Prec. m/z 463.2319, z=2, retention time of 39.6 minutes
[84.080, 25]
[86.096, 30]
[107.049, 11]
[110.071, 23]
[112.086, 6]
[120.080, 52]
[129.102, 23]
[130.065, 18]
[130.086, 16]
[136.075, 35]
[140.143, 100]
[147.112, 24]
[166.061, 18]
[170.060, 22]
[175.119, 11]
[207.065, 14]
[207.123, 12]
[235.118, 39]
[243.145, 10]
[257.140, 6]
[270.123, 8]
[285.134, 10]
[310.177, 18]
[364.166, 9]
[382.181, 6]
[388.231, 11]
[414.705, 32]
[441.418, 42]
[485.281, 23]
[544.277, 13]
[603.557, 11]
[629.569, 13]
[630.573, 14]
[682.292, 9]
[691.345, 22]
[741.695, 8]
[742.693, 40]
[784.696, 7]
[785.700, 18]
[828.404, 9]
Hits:
* PHFSFYK, probability 0.98
PTMs: none
Formula: C47H60N10O10
Calculated monoisotopic mass: 924.4494 Da
Error: -0.2 ppm
Backbone bonds with an ion: 5 of 6
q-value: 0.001
Stretches of unproven order: S4-F5
Peak annotations:
[84.080, 25] = imm K-17
[86.096, 30] = ?
[107.049, 11] = ?
[110.071, 23] = imm H
[112.086, 6] = ?
[120.080, 52] = imm F
[129.102, 23] = y_1-18
[130.065, 18] = ?
[130.086, 16] = y_1-17
[136.075, 35] = imm Y
[140.143, 100] = ?
[147.112, 24] = y_1
[166.061, 18] = ?
[170.060, 22] = ?
[175.119, 11] = ?
[207.065, 14] = ?
[207.123, 12] = a_2
[235.118, 39] = b_2
[243.145, 10] = ?
[257.140, 6] = ?
[270.123, 8] = ?
[285.134, 10] = ?
[310.177, 18] = y_2
[364.166, 9] = ?
[382.181, 6] = ?
[388.231, 11] = ?
[414.705, 32] = y_6^2
[441.418, 42] = ?
[485.281, 23] = ?
[544.277, 13] = y_4
[603.557, 11] = ?
[629.569, 13] = ?
[630.573, 14] = ?
[682.292, 9] = ?
[691.345, 22] = y_5
[741.695, 8] = ?
[742.693, 40] = ?
[784.696, 7] = ?
[785.700, 18] = ?
[828.404, 9] = y_6

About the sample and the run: This one is from Arabidopsis thaliana. Recorded for this sample: material: seedlings; time: 1 week old; genotype: wild type; treatment: GFP-Trap pull-down; extract: GFP-Trap immunoprecipitate, on-bead digest. Digestion enzyme: trypsin. The instrument in this experiment was Orbitrap Eclipse; ions were fragmented by HCD.